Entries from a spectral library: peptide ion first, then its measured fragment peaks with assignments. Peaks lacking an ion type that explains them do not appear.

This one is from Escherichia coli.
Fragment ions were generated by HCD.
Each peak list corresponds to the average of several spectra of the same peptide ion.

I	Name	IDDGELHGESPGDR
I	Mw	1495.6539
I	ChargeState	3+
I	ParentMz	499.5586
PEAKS
x=110.071 y=46 = imm(H)
x=175.119 y=56 = y1
x=201.124 y=27 = a2
x=229.117 y=16 = b2
x=302.098 y=14 = internal DGE
x=417.126 y=17 = internal DDGE
x=427.692 y=75 = y8^2+
x=444.221 y=19 = y4
x=484.233 y=23 = y9^2+
x=531.251 y=25 = y5
x=634.779 y=51 = y12^2+
x=683.285 y=18 = y13-H2O^2+
x=692.292 y=100 = y13^2+
x=717.317 y=99 = y7
x=854.375 y=50 = y8
Reliability: 99%

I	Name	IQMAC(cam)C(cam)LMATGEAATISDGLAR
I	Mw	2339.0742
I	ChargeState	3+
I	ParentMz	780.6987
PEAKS
x=102.055 y=17 = imm(E)
x=104.053 y=22 = imm(M)
x=175.119 y=55 = y1
x=242.150 y=61 = b2
x=288.119 y=18 = internal TGE
x=416.262 y=78 = y4
x=531.288 y=24 = y5
x=618.320 y=100 = y6
x=731.404 y=55 = y7
x=832.451 y=81 = y8
x=877.372 y=30 = b7
x=903.488 y=68 = y9
x=974.524 y=37 = y10
x=1008.411 y=14 = b8
x=1103.559 y=16 = y11
x=1160.589 y=25 = y12
x=1261.636 y=14 = y13
x=1332.669 y=24 = y14
Reliability: 99%

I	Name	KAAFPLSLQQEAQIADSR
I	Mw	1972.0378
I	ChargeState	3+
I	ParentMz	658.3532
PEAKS
x=158.093 y=17 = y1-NH3
x=175.120 y=31 = y1
x=200.103 y=10 = internal AQ
x=200.140 y=11 = b2
x=240.098 y=13 = internal QE-H2O
x=258.110 y=11 = internal QE
x=262.152 y=100 = y2
x=298.177 y=10 = internal PLS
x=349.206 y=10 = b7-H2O^2+
x=377.179 y=16 = y3
x=390.249 y=9 = a4
x=418.246 y=48 = b4
x=448.216 y=56 = y4
x=539.319 y=13 = internal PLSLQ
x=561.300 y=57 = y5
x=564.274 y=9 = y10-H2O^2+
x=628.387 y=21 = b6
x=671.349 y=9 = y6-H2O
x=672.334 y=14 = y6-NH3
x=687.424 y=8 = a7
x=689.360 y=56 = y6
x=697.406 y=29 = b7-H2O
x=715.414 y=50 = b7
x=760.397 y=86 = y7
x=778.407 y=9 = y14^2+
x=828.502 y=34 = b8
x=889.439 y=53 = y8
x=956.560 y=27 = b9
x=1000.472 y=17 = y9-NH3
x=1017.500 y=45 = y9
x=1128.534 y=11 = y10-NH3
x=1145.562 y=12 = y10
Reliability: 99%

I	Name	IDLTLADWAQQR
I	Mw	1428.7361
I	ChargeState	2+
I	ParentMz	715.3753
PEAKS
x=157.134 y=5 = internal LA-CO
x=159.092 y=11 = imm(W)
x=175.120 y=28 = y1
x=185.129 y=5 = internal LA
x=201.124 y=28 = a2
x=229.119 y=44 = b2
x=300.156 y=7 = internal LAD
x=303.178 y=8 = y2
x=312.155 y=21 = internal DLT-H2O
x=330.167 y=16 = internal DLT
x=342.203 y=17 = b3
x=425.240 y=34 = b4-H2O
x=431.237 y=13 = y3
x=443.251 y=20 = b4
x=502.275 y=22 = y4
x=688.353 y=63 = y5
x=803.379 y=53 = y6
x=874.417 y=100 = y7
x=987.502 y=58 = y8
x=1088.550 y=42 = y9
x=1201.631 y=13 = y10
x=1316.660 y=10 = y11
Reliability: 99%

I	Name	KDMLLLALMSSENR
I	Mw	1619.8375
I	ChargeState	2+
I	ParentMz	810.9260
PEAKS
x=175.120 y=56 = y1
x=226.120 y=31 = b2-H2O
x=244.131 y=100 = b2
x=360.160 y=22 = internal DML
x=592.272 y=21 = y5
x=601.339 y=32 = b5
x=723.310 y=45 = y6
x=836.399 y=50 = y7
x=907.431 y=97 = y8
x=1020.524 y=99 = y9
x=1133.607 y=55 = y10
x=1377.751 y=22 = y12
Reliability: 99%